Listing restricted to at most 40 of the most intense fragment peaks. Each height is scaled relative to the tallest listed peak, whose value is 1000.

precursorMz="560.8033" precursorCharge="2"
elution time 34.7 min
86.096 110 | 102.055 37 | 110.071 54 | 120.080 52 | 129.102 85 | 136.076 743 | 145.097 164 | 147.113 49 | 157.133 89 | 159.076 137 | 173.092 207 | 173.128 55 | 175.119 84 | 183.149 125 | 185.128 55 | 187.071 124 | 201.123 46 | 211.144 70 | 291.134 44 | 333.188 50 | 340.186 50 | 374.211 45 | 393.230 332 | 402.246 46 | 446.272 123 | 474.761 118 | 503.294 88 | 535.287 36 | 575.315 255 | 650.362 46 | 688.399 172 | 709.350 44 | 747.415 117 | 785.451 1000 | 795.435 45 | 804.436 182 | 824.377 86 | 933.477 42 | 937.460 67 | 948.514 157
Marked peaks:
ion	m/z
y1 +R	175.12
y3 +GT	333.19
y4 +L	446.27
y5 +E	575.32
y6 +I	688.40
y7 +P	785.45
y7++	393.23
y8 +Y	948.51
y8++	474.76
b2 +TA	173.09
a2	145.10
int GT	159.08
int PI-CO	183.15
int PI	211.14
int PIE	340.19
int YPI	374.21
L/I immonium	86.10
E immonium	102.06
Y immonium	136.08
Ranking:
  TAYPIELGTR | 99%
Mods: none | Monoisotopic mass: 1119.5924 Da | Precursor error: -0.3 ppm | Cleavages seen: 7 of 9 | Source protein: Phenylalanine--tRNA ligase alpha subunit (pheS, A0A2M8TQ01) | Organism: Prevotella intermedia | Measured neutral mass: 1119.592 Da | Residues the ladder does not order: T1-A2, G8-T9
Probable second peptide in the scan: DAEGPFTINR [z=2] - b2 187.07, y3 402.25, y4 503.29, y5 650.36, y6 747.42, y7 804.44, y8 933.48

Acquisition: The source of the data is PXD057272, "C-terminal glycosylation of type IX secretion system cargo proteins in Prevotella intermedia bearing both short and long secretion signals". The sample material stems from Prevotella intermedia ATCC 25611 = DSM 20706. The sample: strain: ATCC 25611; medium: brain-heart infusion and tryptic soy broth with hemin, vitamin K and cysteine; time: 24 h growth. Digestion protease: trypsin. Measurements were performed with Orbitrap Fusion Lumos as the instrument.